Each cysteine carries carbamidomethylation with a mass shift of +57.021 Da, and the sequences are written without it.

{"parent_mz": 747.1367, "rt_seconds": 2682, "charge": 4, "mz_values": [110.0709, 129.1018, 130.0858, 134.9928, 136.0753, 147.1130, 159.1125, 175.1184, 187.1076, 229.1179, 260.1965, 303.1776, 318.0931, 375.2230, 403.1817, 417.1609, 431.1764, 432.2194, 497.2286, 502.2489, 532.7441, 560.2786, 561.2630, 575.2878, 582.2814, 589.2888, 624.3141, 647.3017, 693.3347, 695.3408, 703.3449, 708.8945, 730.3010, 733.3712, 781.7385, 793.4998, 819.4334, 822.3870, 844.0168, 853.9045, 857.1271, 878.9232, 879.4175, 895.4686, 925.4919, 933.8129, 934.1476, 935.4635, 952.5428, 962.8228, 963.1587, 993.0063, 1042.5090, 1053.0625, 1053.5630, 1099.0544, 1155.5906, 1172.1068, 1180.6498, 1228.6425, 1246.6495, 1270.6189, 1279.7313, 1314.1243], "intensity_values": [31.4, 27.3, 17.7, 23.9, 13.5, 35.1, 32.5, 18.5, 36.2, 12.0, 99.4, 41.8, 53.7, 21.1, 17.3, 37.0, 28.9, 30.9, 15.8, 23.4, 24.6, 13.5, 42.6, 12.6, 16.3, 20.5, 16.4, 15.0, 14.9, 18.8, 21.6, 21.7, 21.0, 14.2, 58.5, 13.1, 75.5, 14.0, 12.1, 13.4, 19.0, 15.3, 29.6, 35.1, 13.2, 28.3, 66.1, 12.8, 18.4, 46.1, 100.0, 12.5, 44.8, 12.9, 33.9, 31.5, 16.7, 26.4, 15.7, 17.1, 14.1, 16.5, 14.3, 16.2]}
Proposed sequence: VSDDILGNSDRPGSGVHVEVHDLLVDIK [fairly confident, 90%]
Modified residues: none
Share of listed intensity explained: 57%
Bond coverage: 13 of 27
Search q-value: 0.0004
Source protein: Neurobeachin (NBEA, Q8NFP9)
Position in protein: 1033-1060
Residues whose order the peaks leave open: G7-V16, E19-V20, H21-V25
Assigned peaks:
- immonium H, 110.0709
- y1-H2O, 129.1018
- y1-NH3, 130.0858
- y1, 147.1130
- a2, 159.1125
- b2, 187.1076
- internal DI, 229.1179
- y2, 260.1965
- internal SDD, 318.0931
- y3, 375.2230
- b4, 417.1609
- internal SDDI, 431.1764
- y12++, 708.8945
- y22+++, 781.7385
- y23+++, 819.4334
- b17++, 853.9045
- y24+++, 857.1271
- y25+++, 895.4686
- y26+++, 933.8129
- y26+++ iso1, 934.1476
- y8, 952.5428
- y27+++, 962.8228
- y27+++ iso1, 963.1587
- y22++, 1172.1068
- y10, 1180.6498
- y23++, 1228.6425
- y11, 1279.7313

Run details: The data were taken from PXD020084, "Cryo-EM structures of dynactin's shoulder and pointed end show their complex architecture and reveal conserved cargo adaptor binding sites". The sample was sourced from Homo sapiens. Conditions of this sample: run type: fraction series; material: purified dynactin complex from brain; treatment: BS3 crosslinking; dose: 1.5 mM BS3; time: 2 hours crosslinking at 4 °C; extract: peptide size exclusion crosslink enrichment; fraction: SEC fraction 10. Digest: trypsin. Recorded on Orbitrap Fusion Lumos.